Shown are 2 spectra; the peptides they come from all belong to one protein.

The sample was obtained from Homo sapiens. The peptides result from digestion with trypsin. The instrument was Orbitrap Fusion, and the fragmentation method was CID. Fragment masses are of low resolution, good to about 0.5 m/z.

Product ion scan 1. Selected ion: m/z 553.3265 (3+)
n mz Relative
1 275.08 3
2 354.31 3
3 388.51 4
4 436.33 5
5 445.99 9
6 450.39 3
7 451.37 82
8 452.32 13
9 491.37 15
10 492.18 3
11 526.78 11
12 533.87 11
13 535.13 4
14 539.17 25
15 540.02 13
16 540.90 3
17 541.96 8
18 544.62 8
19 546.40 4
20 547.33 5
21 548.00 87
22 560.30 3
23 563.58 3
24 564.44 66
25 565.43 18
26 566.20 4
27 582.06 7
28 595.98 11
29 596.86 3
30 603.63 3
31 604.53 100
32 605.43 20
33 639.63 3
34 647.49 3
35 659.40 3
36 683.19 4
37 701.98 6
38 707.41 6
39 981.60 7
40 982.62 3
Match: [TMTpro]-MLSAC[Carbamidomethyl]NLLK[TMTpro] [confident, 99%]
Assigned peaks: b8²⁺ (604.53), b7²⁺ (548.00), y1 (451.37), y2 (564.44), y2 13C (565.43), b6²⁺ (491.37), y1 13C (452.32), b6 (981.60), b4 (707.41), b1 (436.33), b6 13C (982.62), b4²⁺ (354.31)

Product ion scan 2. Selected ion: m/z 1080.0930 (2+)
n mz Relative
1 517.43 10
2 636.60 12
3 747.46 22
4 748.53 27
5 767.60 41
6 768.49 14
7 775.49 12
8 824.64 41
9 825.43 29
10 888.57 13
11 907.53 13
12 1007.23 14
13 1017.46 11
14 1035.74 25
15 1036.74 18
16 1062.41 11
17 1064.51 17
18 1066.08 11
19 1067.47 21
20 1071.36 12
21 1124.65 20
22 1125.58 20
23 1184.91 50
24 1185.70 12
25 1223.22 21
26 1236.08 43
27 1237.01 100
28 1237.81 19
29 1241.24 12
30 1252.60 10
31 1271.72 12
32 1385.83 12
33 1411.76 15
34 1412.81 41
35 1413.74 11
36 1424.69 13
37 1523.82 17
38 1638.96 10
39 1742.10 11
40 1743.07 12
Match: [TMTpro]-IVEELFGC[Carbamidomethyl]GDVNAK[TMTpro] [confident, 99%]
Assigned peaks: y11-H2O²⁺ (748.53), b6 (1035.74), a4 (747.46), y7 (1067.47), y8 (1124.65), b6 13C (1036.74), b11 (1523.82), b5 (888.57), y6 (907.53), b10 (1424.69), y13 13C (1743.07), b4 (775.49), y3 or y9²⁺ (636.60), parent-H2O²⁺ (1071.36), y9 (1271.72), b6-H2O (1017.46), y13 (1742.10), b2 (517.43), b8 (1252.60)

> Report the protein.
KN motif and ankyrin repeat domain-containing protein 1 (KANK1, Q14678).

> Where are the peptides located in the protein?
MLSACNLLK (1089-1097), IVEELFGCGDVNAK (1216-1229).

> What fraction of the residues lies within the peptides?
2% coverage, from 23 of 1352 residues.